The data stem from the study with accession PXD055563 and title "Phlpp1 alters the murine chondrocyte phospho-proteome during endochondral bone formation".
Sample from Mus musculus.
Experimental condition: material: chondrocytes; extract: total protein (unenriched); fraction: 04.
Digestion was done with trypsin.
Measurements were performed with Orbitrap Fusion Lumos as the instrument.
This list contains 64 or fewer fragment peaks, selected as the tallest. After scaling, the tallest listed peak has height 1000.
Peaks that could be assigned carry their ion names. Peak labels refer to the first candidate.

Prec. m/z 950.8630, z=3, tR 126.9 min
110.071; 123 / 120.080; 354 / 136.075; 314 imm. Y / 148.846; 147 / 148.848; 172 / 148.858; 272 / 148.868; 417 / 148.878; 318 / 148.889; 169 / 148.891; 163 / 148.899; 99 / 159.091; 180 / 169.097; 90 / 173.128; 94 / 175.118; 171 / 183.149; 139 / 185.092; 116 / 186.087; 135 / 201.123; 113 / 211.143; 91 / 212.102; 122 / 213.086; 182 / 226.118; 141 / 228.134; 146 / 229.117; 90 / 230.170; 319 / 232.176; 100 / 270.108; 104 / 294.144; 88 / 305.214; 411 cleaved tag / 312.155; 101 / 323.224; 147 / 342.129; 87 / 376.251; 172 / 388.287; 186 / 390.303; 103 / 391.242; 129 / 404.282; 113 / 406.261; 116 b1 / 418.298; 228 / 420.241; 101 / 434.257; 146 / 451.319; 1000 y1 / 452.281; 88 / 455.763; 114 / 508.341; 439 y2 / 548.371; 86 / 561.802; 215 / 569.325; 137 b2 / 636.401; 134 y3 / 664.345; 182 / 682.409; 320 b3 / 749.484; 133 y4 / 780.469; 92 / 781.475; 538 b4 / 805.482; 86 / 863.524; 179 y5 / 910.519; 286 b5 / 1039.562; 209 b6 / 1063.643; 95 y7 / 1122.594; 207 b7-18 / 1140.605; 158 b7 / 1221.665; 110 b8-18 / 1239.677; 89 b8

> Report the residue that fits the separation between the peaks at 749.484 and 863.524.
Taking the difference yields 114.040, in agreement with asparagine (N), residue mass 114.043.

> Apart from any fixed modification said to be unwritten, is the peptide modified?
Yes, the peptide bears a TMTpro tag on the N-terminus and a TMTpro tag on K20.

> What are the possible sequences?
[+304.2071]-TYIVEETVGQYLSSINLQGK[+304.2071] - firm

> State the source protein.
Protein odr-4 homolog (Odr4, Q4PJX1), residues 4 to 23.

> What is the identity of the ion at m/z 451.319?
m/z 451.319, ion y1, the last residue (K), charge 1+.

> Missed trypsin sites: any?
Zero missed sites.

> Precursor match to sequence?
Error 0.0 ppm vs. calculated m/z 950.8630.